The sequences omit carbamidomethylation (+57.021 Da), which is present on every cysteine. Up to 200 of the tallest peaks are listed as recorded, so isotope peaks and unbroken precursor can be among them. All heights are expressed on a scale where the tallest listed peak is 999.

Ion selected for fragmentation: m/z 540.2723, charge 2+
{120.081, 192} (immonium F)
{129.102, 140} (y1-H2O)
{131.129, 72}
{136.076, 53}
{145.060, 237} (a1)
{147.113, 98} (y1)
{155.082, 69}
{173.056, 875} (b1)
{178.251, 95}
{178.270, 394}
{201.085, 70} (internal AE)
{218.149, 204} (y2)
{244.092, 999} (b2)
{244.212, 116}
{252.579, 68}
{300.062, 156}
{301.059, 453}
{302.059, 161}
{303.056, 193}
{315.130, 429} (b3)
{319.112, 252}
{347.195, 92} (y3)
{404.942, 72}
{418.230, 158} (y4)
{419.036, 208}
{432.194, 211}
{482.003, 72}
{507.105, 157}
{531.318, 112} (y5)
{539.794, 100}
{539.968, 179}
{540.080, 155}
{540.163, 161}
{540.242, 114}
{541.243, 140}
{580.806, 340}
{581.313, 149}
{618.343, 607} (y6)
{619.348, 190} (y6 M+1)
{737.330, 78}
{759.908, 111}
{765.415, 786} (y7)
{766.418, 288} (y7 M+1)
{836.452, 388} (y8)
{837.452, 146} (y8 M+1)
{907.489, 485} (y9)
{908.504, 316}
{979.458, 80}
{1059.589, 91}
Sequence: (carb)-EAAFSLAEAK
Certainty: 90%
Formula: C47H74N12O17; Theoretical neutral mass: 1078.5295 Da; Error: +0.5 ppm; Explained intensity: 57%; Bonds covered: 9 of 9; From protein: V-type proton ATPase subunit D (Atp6v1d, P57746)

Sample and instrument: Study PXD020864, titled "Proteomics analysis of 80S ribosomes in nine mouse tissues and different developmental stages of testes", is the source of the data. Organism of origin: Mus musculus. The sample: material: brain; time: adult; extract: 80S ribosome (monosome) proteins. Digestion enzyme: trypsin. Precursors were fragmented using HCD; instrument: Orbitrap Fusion Lumos.